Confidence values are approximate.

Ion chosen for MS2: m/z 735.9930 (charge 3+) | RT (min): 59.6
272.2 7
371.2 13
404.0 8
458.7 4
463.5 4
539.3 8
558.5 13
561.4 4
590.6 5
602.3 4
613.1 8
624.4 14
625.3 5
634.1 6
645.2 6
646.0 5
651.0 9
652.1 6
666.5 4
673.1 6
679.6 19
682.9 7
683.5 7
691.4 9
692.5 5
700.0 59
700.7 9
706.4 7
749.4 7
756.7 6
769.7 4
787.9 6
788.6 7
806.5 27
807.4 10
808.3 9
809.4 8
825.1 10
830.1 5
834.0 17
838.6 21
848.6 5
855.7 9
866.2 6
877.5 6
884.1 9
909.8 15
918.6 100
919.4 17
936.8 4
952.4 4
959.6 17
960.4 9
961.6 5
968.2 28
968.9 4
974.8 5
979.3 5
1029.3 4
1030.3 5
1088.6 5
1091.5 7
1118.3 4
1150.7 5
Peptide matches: {"[Formyl]-GDAVC[Carbamidomethyl]TESGWRPLPSC[Carbamidomethyl]EEK": "probable"}
PTMs: formylation on the N-terminus, carbamidomethylation on C5 and carbamidomethylation on C16; Elemental formula: C91H140N26O34S2; Calculated mass: 2204.9467 Da; Mass error: +4.8 ppm; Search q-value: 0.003; Source protein: Complement factor H (CFH, P08603); Taxon: Homo sapiens; Order taken from the database: G1-A3, E7-S8, G9-W10, P12-L13, P14-K19
What each peak is: b3 (272.2) | b4 (371.2) | y9++ (558.5) | b11++ (624.4) | y11++ (679.6) | y6 (749.4) | y13++ (787.9) | y14++ (838.6) | y15++ (918.6) | y8 (959.6) | y8 isotope (960.4) | y16++ (968.2) | b10 (1091.5)

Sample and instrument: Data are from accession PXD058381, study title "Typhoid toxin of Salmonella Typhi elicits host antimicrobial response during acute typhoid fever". Source species: Homo sapiens. Digestion: trypsin. The instrument in this experiment was LTQ Orbitrap Elite; ions were fragmented by CID. Fragment m/z values are accurate only to about 0.5.